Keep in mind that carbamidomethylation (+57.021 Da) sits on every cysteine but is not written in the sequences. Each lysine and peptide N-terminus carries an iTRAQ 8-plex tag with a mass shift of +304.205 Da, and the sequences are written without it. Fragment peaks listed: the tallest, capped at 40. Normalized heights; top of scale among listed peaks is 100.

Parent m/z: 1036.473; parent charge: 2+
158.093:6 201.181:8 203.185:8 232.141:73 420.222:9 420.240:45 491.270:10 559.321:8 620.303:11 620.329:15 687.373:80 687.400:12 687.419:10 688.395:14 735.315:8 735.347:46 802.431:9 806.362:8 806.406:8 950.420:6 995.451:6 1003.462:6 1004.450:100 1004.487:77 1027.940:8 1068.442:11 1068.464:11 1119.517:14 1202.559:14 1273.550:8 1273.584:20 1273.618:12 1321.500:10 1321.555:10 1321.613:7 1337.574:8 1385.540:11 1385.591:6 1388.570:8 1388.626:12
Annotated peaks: 1004.45 is b7-CH4SO+, 687.37 is y7+, 1004.49 is y10+, 232.14 is y2+, 735.35 is b4+, 420.24 is b1+, 1273.58 is y13-CH4SO+, 620.33 is b3+, 1119.52 is y11+, 1068.44 is b7+, 1385.54 is b10+, 491.27 is b2+, 1321.56 is b10-CH4SO+, 1337.57 is y13+, 559.32 is y5+, 1027.94 is precursor-NH3++, 158.09 is y1-NH3+
First choice: DAEDAM[Oxidation]DAMDGAVLDGR (prob. 0.99)
Modified residues: oxidation on M6
Formula: C75[13C]7H134N23[15N]O34S2
Calculated monoisotopic mass: 2070.9141 Da
Intensity explained: 72%
Bonds covered: 9 of 16
Source protein: Serine/arginine-rich splicing factor 2 (SRSF2, A0ABI7Z0P2)
Protein positions: 67-83
Protein's organism: Felis catus
Order not fixed by the main ion series: A5-M6, A8-D10, G11-A12, V13-D15, G16-R17

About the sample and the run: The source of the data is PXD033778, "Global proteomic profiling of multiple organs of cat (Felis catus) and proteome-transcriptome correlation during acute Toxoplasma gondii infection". The sample material stems from Felis catus. Sample details: time: 7 days post-infection. Digestion enzyme: trypsin. MS/MS acquired on TripleTOF 5600.